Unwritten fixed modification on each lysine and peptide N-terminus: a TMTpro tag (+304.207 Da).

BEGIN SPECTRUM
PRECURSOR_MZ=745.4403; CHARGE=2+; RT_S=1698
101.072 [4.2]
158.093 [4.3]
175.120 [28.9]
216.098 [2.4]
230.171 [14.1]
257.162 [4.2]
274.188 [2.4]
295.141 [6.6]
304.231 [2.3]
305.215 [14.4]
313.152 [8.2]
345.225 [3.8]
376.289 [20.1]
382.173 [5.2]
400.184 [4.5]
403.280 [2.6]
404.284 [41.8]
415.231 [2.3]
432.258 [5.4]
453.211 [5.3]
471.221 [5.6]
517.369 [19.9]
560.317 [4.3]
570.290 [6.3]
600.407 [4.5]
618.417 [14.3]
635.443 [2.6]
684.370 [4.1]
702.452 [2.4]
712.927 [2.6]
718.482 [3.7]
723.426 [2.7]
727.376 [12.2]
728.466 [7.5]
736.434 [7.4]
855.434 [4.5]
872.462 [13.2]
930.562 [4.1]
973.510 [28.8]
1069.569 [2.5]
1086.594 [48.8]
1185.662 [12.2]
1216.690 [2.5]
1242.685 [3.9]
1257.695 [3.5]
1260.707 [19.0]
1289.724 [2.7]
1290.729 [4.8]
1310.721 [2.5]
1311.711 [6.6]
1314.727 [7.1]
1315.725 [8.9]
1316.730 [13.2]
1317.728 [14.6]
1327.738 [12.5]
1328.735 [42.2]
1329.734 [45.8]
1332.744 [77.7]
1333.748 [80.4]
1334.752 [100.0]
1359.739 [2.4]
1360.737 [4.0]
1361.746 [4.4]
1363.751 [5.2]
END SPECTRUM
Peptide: VLTQPSQSAVR - 99%
PTMs: only the fixed ones
Molecular formula: C58[13C]7H113N17[15N]2O20
Calculated mass: 1488.8585 Da
Error: +5.1 ppm
Matched intensity: 39%
Organism: Mus musculus
Stretches of unproven order: Q4-S6
Fragment ions: 101.072 (imm(Q)); 158.093 (y1-NH3); 175.120 (y1); 257.162 (y2-NH3); 274.188 (y2); 295.141 (internal-QPS-H2O); 305.215 (intact tag); 313.152 (internal-QPS); 345.225 (y3); 376.289 (a1); 400.184 (internal-PSQS); 404.284 (b1); 415.231 (y4-NH3); 432.258 (y4); 471.221 (internal-PSQSA); 517.369 (b2); 560.317 (y5); 570.290 (internal-PSQSAV); 600.407 (b3-H2O); 618.417 (b3); 727.376 (y7-NH3); 728.466 (b4-H2O); 736.434 (p-H2O^2+); 855.434 (y8-NH3); 872.462 (y8); 930.562 (b6); 973.510 (y9); 1069.569 (y10-NH3); 1086.594 (y10); 1216.690 (b9)

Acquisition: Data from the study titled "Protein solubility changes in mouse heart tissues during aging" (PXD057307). Organism(s): Mus musculus. The sample: material: heart tissue; fraction: 40. Protein digestion was performed with trypsin. The mass spectrometer used was Q Exactive HF, with HCD as the fragmentation method.